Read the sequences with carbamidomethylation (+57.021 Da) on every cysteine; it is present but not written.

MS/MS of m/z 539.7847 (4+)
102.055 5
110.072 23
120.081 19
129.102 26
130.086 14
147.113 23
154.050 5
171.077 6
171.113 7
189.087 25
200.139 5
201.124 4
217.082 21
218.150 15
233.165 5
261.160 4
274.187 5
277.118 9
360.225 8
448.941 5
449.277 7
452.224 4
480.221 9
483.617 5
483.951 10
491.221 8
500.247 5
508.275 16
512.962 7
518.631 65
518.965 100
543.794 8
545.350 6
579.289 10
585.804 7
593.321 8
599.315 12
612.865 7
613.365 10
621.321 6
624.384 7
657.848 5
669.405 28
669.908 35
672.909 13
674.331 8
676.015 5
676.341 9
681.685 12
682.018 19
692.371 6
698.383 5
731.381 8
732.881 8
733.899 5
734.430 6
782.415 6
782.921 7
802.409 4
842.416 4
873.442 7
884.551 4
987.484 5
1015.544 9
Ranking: {"IGGDIHVLVAGHNAQGAADAAAK": 0.99}
Mods: none | Formula: C92H150N30O30 | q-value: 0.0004 | Organism: Burkholderia thailandensis | Precursor neutral mass: 2155.110 Da
Peak assignments: [(147.113, "y1"), (218.150, "y2"), (360.225, "y4"), (802.409, "y9"), (873.442, "y10"), (987.484, "y11"), (676.341, "y15++"), (732.881, "y16++"), (782.415, "y17++"), (681.685, "y22+++"), (171.113, "b2"), (692.371, "b7"), (129.102, "y1-H2O"), (130.086, "y1-NH3"), (201.124, "y2-NH3"), (599.315, "y7-H2O"), (200.139, "a3"), (110.072, "H immonium"), (682.018, "y22+++ M+1"), (782.921, "y17++ M+1")]

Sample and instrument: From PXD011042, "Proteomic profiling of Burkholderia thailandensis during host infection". The study's record names Homo sapiens and Burkholderia thailandensis. The study applies BONCAT labelling (azidonorleucine incorporated through an engineered methionyl-tRNA synthetase, then biotin click chemistry and streptavidin enrichment) to Burkholderia thailandensis. It profiles the bacterial proteome during infection of A549 human lung epithelial cells and compares it with bacterial monoculture in LB. Input lysates and enriched eluates were analysed, with three biological replicates per condition for the quantitative comparison. Conditions of this sample: extract: total lysate (input); fraction: gel band 10. For digestion, trypsin was used. Mass spectrometer: Q Exactive.